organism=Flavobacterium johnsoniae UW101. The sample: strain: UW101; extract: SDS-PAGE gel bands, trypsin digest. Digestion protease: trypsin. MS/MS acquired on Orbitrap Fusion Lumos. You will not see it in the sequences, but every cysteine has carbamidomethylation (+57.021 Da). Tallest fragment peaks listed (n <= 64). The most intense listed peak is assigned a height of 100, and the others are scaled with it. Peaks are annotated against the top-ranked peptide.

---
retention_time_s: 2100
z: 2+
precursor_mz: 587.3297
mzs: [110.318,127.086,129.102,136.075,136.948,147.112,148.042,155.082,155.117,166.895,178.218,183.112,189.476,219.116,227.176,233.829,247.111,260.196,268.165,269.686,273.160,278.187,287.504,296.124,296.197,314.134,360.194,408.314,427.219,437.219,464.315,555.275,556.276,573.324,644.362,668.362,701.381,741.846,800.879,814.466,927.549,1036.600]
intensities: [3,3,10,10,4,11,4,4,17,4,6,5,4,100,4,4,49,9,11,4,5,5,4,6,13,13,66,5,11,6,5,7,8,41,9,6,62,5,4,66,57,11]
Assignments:
y1 +K: 147.112
y2 +L: 260.196
y5 +PSE: 573.324
y6 +A: 644.362
y7 +G: 701.381
y8 +L: 814.466
y9 +I: 927.549
b2 +M[Oxidation]V: 247.111
b3 +I: 360.194
y1-H2O: 129.102
b2-CH4SO: 183.112
b3-CH4SO: 296.197
a2: 219.116
int IL: 227.176
int PSE-H2O: 296.124
int PSE: 314.134
int PSEL: 427.219
Sequence: M[Oxidation]VILGAPSELK
Confidence in the match: 99%
Modifications: oxidation on M1; Theoretical neutral mass: 1172.6475 Da; Protein match: Hydrolase or acyltransferase (Alpha/beta hydrolase superfamily)-like protein (Fjoh_0235, A5FNF1); Position in protein: 171-181; Taxon: Flavobacterium johnsoniae; Measured neutral mass: 1172.645 Da